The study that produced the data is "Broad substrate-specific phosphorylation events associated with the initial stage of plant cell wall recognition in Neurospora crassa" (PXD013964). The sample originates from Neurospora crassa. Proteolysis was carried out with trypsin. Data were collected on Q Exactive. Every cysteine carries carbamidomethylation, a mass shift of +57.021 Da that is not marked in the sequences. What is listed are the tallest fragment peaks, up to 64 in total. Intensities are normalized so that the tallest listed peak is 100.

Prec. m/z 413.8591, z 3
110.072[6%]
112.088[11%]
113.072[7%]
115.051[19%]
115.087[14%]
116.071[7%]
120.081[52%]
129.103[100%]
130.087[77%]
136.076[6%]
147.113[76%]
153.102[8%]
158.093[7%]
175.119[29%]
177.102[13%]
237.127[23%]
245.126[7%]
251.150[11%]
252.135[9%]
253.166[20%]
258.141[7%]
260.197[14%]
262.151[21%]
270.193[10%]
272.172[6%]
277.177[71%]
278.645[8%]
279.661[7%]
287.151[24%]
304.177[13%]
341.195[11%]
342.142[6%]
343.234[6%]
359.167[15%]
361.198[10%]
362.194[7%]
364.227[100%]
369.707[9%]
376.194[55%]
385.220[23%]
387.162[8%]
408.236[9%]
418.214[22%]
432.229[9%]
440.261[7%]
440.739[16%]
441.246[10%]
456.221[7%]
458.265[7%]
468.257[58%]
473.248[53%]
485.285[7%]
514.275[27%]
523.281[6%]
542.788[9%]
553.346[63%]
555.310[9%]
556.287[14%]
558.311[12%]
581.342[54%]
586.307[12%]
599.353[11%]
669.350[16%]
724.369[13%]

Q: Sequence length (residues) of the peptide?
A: Its length is 11 residues.

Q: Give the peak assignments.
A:
175.119 y1 +R
262.151 y2 +S
376.194 y3 +N
473.248 y4 +P
237.127 y4(2+)
115.051 b2 +GG
418.214 b4 +FR
258.141 b5(2+) +P
586.307 b6 +A
158.093 y1-17
245.126 y2-17
359.167 y3-17
456.221 y4-17
556.287 y5-98
278.645 y5-98(2+)
724.369 y7-98
440.739 y8-98(2+)
514.275 y9-98(2+)
542.788 y10-98(2+)
669.350 b7-98
558.311 a6
361.198 int(GFR)
112.088 imm. R-17
120.081 imm. F

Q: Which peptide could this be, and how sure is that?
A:
#1 GGFRPAT[Phospho]PNSR (confident)

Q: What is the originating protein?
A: SNARE complex subunit (NCU01741, Q1K5S1), residues 72 to 82.

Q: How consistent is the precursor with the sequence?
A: From the calculated m/z, 413.8592, an error of -0.2 ppm follows.